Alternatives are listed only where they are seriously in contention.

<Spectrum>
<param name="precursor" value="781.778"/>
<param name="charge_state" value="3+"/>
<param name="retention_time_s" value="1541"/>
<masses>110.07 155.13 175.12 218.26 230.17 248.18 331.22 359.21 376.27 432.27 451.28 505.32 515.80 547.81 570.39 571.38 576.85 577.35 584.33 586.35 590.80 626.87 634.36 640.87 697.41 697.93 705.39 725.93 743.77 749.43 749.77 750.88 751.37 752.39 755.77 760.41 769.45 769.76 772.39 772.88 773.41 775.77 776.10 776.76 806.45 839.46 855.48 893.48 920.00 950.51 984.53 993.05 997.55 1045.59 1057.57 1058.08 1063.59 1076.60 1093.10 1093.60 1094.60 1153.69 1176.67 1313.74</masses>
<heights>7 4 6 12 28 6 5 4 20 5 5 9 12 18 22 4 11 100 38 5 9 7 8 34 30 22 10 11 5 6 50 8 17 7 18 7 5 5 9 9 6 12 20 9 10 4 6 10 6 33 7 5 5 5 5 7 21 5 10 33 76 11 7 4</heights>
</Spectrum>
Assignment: [TMT6plex]-EANK[TMT6plex]EHLLGSTAEEK[TMT6plex] [secure]
Modified residues: a TMT 6/10/11-plex tag on the N-terminus, a TMT 6/10/11-plex tag on K4 and a TMT 6/10/11-plex tag on K15
Formula: C93[13C]12H174N23[15N]3O33
Theoretical neutral mass: 2342.3050 Da
Share of listed intensity explained: 41%
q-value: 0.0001
Organism: Rattus norvegicus
Observed mass: 2342.312 Da
Order taken from the database: A2-K4
Peak assignments: [(110.07, "immonium H"), (230.17, "intact tag"), (331.22, "a1+"), (359.21, "b1+"), (376.27, "y1+"), (451.28, "b4++"), (505.32, "y2+"), (515.80, "b5++"), (584.33, "b6++"), (634.36, "y3+"), (640.87, "b7++"), (697.41, "b8++"), (705.39, "y4+"), (725.93, "b9++"), (769.45, "b10++"), (775.77, "prec-H2O+++"), (776.10, "prec-NH3+++"), (806.45, "y5+"), (855.48, "b12++"), (893.48, "y6+"), (920.00, "b13++"), (950.51, "y7+"), (984.53, "b14++"), (993.05, "y14++"), (1045.59, "y8-H2O+"), (1063.59, "y8+"), (1176.67, "y9+"), (1313.74, "y10+")]

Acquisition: The sample originates from Rattus norvegicus. Conditions of this sample: material: adenohypophysis; multiplexed conditions: negative control and GnRH (gonadorelin) treated. Cleaved with trypsin. Fragmentation by HCD; spectra measured on Q Exactive HF.